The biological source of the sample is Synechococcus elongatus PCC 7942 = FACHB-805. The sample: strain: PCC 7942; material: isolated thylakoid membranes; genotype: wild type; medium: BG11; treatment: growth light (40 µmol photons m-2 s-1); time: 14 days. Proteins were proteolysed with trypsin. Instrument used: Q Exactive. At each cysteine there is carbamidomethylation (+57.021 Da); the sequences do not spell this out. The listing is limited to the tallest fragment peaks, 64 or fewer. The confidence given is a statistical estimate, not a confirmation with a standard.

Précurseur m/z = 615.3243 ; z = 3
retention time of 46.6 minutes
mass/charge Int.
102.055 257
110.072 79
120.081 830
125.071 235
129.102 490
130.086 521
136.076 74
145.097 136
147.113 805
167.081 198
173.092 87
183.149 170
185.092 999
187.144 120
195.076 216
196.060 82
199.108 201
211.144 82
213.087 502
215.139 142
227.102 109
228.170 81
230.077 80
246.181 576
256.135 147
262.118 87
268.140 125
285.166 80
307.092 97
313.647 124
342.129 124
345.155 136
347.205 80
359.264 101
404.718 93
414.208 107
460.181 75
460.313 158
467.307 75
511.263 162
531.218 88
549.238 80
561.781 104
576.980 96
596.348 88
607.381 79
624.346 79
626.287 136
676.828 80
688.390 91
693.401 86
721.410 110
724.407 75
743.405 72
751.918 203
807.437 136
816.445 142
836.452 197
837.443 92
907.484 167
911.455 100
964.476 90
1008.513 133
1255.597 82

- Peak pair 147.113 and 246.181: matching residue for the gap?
  The distance between the peaks is 99.068, which fits the residue mass of valine (V), 99.068.

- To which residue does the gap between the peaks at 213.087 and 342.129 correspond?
  The spacing comes out at 129.042. That corresponds to glutamate (E), residue mass 129.043.

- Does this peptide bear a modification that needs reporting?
  No.

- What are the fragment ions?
  imm. E (102.055); imm. F (120.081); y1-H2O (129.102); y1-NH3 (130.086); int TA-CO (145.097); y1 (147.113); int TA (173.092); int PI-CO (183.149); a2 (185.092); int IT-CO (187.144); b2-H2O (195.076); int PE-CO (199.108); int PI (211.144); b2 (213.087); int IT (215.139); int PE (227.102); y2-H2O (228.170); int DN (230.077); y2 (246.181); int NF (262.118); int QR (285.166); b5(2+) (313.647); b3 (342.129); y3 (359.264); int EQR (414.208); y4 (460.313); int PEQR (511.263); y15(3+) (576.980); y5 (607.381); b5 (626.287); y13-NH3(2+) (743.405); y13(2+) (751.918); y14-H2O(2+) (807.437); y14(2+) (816.445); y7 (836.452); y8 (907.484); b9 (1008.513)

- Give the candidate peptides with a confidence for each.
  DPEQRPITADNFTIVK
How sure: very strong
Not ruled out: none found